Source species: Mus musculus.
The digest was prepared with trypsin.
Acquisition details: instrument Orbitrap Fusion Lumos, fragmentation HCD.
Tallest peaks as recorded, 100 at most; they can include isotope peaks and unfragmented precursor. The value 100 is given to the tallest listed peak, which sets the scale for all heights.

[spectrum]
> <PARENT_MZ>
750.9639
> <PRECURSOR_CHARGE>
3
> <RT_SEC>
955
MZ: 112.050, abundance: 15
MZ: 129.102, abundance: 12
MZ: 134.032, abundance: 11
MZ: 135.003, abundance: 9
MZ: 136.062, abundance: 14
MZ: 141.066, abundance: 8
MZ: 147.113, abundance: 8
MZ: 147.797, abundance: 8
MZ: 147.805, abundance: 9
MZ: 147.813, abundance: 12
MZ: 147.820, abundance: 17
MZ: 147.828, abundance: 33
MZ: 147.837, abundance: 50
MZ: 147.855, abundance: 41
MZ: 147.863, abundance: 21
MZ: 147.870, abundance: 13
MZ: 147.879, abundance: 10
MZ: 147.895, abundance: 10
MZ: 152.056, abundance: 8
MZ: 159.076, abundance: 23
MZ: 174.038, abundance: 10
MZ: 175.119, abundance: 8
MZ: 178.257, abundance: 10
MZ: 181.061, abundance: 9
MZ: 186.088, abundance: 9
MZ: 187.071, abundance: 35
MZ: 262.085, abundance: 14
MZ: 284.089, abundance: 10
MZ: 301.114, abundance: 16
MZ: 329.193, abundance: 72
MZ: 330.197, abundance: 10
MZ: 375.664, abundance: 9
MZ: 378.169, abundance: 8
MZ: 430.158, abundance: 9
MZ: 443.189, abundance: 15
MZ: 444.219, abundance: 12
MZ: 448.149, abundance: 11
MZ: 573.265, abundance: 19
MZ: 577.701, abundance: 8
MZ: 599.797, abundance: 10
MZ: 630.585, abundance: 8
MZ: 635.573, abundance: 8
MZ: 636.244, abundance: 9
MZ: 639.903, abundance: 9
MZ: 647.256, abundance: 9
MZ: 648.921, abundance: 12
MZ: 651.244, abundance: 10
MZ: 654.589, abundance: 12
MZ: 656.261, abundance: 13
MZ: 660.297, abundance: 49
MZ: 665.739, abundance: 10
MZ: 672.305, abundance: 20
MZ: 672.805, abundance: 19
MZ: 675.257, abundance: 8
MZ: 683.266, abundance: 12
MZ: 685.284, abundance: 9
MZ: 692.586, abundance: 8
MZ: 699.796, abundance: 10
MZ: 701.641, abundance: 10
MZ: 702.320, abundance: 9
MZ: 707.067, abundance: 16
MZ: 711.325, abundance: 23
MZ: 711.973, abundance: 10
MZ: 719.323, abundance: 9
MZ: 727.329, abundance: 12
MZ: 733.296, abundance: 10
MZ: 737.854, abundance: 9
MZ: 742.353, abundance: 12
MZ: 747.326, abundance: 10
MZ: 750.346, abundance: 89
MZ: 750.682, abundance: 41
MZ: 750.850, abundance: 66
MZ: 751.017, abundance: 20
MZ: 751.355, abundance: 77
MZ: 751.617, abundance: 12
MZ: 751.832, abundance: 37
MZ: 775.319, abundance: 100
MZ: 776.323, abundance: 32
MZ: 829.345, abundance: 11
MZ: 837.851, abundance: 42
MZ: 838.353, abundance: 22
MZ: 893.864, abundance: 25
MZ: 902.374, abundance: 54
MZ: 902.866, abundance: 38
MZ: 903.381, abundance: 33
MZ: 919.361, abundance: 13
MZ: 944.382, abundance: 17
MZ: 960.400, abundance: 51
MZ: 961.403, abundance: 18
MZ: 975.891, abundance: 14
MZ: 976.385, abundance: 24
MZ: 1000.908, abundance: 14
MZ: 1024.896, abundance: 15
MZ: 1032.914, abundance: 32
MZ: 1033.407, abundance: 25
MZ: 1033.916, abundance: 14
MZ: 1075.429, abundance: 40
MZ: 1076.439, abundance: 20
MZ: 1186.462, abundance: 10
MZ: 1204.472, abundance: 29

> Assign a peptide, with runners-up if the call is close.
GENM(+15.99)EDRAQEDGQDSEDGPR (confidence 0.99)

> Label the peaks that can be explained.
[(159.08, "a2"), (175.12, "y1"), (186.09, "int(GQ)"), (187.07, "b2"), (262.09, "int(NM(+15.99))"), (284.09, "b3-NH3"), (301.11, "b3"), (329.19, "y3"), (330.20, "y3 M+1"), (430.16, "int(QEDG)"), (443.19, "y8-H2O^2"), (444.22, "y4"), (448.15, "b4"), (573.27, "y5"), (660.30, "y6"), (775.32, "y7"), (776.32, "y7 M+1"), (829.35, "y15-NH3^2"), (837.85, "y15^2"), (838.35, "y15^2 M+1"), (893.86, "y16-NH3^2"), (902.37, "y16^2"), (919.36, "b8"), (960.40, "y9"), (961.40, "y9 M+1"), (975.89, "y17^2"), (976.39, "y17^2 M+1"), (1000.91, "y18-CH4SO^2"), (1032.91, "y18^2"), (1033.41, "y18^2 M+1"), (1033.92, "y18^2 M+2"), (1075.43, "y10"), (1076.44, "y10 M+1"), (1186.46, "y11-H2O"), (1204.47, "y11")]

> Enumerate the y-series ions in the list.
y1, y3, y4, y5, y6, y7, y9, y10, y11, y15, y16, y17 and y18.

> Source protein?
Hepatoma-derived growth factor-related protein 2 (Hdgfl2, Q3UMU9), residues 606 to 625.